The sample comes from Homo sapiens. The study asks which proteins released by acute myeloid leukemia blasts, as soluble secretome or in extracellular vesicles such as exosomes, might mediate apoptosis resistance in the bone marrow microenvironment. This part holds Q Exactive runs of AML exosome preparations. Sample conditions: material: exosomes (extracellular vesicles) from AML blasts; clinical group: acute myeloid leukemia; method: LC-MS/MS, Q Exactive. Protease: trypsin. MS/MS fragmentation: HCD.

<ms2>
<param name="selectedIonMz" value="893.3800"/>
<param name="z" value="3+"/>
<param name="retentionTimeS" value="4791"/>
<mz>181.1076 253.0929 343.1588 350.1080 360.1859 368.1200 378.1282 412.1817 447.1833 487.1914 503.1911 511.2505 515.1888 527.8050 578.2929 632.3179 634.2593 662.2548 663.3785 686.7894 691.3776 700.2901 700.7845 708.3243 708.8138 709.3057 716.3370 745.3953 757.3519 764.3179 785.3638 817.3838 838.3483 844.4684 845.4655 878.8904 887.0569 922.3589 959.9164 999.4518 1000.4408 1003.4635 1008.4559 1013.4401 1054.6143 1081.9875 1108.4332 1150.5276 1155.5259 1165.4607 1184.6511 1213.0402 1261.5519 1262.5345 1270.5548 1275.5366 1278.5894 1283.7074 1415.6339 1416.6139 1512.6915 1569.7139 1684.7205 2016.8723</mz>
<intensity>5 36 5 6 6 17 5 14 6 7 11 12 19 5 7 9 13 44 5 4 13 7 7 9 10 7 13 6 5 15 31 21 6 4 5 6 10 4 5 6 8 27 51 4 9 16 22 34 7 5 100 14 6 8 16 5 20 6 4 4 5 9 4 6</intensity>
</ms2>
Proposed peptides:
- HDDFFPYADGPHQFWTGYFSSR at M+1: 0.90
Modified residues: none
Chemical formula: C127H157N31O35
Bond coverage: 15 of 21
From protein: Lysosomal alpha-mannosidase (MAN2B1, O00754)
Species: Homo sapiens
Measured neutral mass: 2677.118 Da (M+1 peak)
Residues whose order the peaks leave open: A8-D9, G17-R22
Assignments: [(253.0929, "b2"), (350.1080, "b3-H2O"), (368.1200, "b3"), (378.1282, "internal-DDF"), (487.1914, "a4"), (515.1888, "b4"), (634.2593, "a5"), (662.2548, "b5"), (700.2901, "b12++"), (708.3243, "y11++"), (716.3370, "y6"), (764.3179, "b13++"), (785.3638, "y13++"), (817.3838, "y7"), (887.0569, "precursor-H2O+++"), (922.3589, "b7"), (959.9164, "y16++"), (999.4518, "y17-H2O++"), (1003.4635, "y8"), (1008.4559, "y17++"), (1081.9875, "y18++"), (1108.4332, "b9"), (1150.5276, "y9"), (1155.5259, "y19++"), (1165.4607, "b10"), (1213.0402, "y20++"), (1261.5519, "y10-NH3"), (1270.5548, "y21++"), (1278.5894, "y10"), (1415.6339, "y11"), (1512.6915, "y12"), (1569.7139, "y13")]